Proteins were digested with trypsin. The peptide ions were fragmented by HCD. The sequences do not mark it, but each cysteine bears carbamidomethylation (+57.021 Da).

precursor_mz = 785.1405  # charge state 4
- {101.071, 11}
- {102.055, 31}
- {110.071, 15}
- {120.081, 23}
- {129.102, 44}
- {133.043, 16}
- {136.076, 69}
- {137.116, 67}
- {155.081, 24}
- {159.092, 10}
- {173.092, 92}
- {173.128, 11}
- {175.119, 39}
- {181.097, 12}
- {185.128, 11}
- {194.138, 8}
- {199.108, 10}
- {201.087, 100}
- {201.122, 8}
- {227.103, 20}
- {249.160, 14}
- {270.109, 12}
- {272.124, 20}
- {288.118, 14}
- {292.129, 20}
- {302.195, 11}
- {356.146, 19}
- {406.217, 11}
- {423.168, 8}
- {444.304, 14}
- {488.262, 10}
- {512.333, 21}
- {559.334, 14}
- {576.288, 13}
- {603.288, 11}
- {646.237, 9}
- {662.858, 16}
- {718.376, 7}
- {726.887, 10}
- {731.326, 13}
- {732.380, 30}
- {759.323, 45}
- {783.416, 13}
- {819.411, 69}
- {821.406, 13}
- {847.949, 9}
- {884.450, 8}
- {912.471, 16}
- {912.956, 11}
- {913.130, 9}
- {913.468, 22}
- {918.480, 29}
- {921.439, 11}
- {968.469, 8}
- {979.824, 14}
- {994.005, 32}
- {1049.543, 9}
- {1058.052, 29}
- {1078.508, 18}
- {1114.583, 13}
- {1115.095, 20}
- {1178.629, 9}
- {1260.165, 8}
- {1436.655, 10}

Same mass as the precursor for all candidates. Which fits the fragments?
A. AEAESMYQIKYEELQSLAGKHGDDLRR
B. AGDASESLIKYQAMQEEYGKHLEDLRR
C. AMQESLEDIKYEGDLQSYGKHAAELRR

A

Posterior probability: 0.99
Fragment annotation:
  101.071 Imm-Q
  102.055 Imm-E
  110.071 Imm-H
  136.076 Imm-Y
  173.092 a2
  173.128 int. SL-CO
  175.119 y1
  185.128 int. LA
  201.087 b2
  201.122 int. SL
  270.109 int. AES-H2O
  272.124 b3
  288.118 int. AES
  292.129 int. YQ
  423.168 int. MYQ
  444.304 y3
  559.334 y4
  662.858 y12²⁺
  718.376 y13-NH3²⁺
  726.887 y13²⁺
  847.949 y15²⁺
  912.471 y16²⁺
  913.130 y23³⁺
  913.468 y23³⁺ 13C
  979.824 y25³⁺
  994.005 y17²⁺
  1049.543 y18-NH3²⁺
  1058.052 y18²⁺
  1178.629 y20²⁺
  1260.165 y21²⁺